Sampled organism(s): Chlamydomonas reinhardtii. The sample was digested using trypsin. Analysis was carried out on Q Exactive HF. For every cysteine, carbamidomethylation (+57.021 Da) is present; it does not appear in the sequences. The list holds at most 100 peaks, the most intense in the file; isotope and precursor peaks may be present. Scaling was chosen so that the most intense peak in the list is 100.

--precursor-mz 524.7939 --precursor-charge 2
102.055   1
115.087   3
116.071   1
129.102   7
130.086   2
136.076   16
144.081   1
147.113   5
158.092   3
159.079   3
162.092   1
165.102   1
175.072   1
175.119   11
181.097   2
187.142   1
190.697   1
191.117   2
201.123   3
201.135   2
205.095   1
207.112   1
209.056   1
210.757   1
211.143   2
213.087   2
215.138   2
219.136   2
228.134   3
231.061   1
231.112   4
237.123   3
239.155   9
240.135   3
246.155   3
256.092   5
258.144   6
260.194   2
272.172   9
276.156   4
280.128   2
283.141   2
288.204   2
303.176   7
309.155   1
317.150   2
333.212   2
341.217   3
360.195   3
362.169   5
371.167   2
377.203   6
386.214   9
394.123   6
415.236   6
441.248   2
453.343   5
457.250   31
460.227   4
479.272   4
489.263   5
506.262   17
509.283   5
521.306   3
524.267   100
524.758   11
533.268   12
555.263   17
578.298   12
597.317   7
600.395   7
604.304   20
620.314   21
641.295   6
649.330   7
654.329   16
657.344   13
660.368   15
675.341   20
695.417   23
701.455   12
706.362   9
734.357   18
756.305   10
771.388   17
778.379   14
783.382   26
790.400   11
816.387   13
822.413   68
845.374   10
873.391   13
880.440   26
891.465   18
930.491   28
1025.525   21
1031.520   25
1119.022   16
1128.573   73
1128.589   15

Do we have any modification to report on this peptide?
The answer is no.

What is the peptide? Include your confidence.
LLFAASAEAR [99%]

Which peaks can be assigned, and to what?
102.06 -> immonium E, 158.09 -> y1-NH3, 175.12 -> y1, 246.16 -> y2, 533.27 -> y5, 604.30 -> y6, 675.34 -> y7, 822.41 -> y8
Probably mixed in: DDYLNAPGETYSVK/3 at m/z 524.58, with 147.11 -> y1, 231.06 -> b2, 333.21 -> y3, 394.12 -> b3, 783.38 -> y7, 880.44 -> y8